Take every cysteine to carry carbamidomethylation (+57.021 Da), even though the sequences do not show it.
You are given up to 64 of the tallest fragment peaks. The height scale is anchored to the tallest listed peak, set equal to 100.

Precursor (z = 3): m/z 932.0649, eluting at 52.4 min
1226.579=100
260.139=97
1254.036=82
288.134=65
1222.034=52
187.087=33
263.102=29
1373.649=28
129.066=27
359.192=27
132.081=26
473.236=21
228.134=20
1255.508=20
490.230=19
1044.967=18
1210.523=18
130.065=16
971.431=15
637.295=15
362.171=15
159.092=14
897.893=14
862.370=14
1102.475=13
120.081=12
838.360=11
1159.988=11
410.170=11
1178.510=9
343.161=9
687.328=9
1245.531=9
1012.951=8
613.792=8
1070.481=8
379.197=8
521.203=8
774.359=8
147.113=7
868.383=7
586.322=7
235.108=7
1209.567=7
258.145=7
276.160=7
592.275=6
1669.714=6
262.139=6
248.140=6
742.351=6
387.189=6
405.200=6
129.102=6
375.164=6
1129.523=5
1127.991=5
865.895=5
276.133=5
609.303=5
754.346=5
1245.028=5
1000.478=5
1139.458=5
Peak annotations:
260.139 → a2
1254.036 → y22^2
288.134 → b2
1222.034 → y22-64^2
263.102 → int(DF)
129.066 → int(AG)
1044.967 → y18^2
1210.523 → y21^2
971.431 → y17^2
159.092 → Imm-W
897.893 → y16^2
862.370 → y15^2
1102.475 → y19^2
120.081 → Imm-F
838.360 → y7
1159.988 → y20^2
410.170 → int(DFF)
1178.510 → y21-64^2
687.328 → y6-64
1245.531 → y22-17^2
1070.481 → y19-64^2
774.359 → y7-64
147.113 → y1
235.108 → int(DF-28)
258.145 → y2-18
276.160 → y2
387.189 → y3-18
405.200 → y3
129.102 → y1-18
375.164 → b3
1127.991 → y20-64^2
865.895 → y16-64^2
276.133 → int(FAG)
1245.028 → y22-18^2
1139.458 → y10
Hits:
1) TWSTDDFFAGLREEGEDSM[+15.9949]AQEEK (confident, 99%)
Mods: oxidation on M19
Elemental formula: C118H172N30O47S
Theoretical neutral mass: 2793.1712 Da
Matched intensity: 58%
From protein: WD repeat-containing protein 55 (WDR55, Q9H6Y2)
Protein positions: 352-375
Precursor neutral mass: 2793.173 Da

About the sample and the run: The sample was obtained from Homo sapiens. Peptides were produced with trypsin as the protease. Fragmentation = HCD.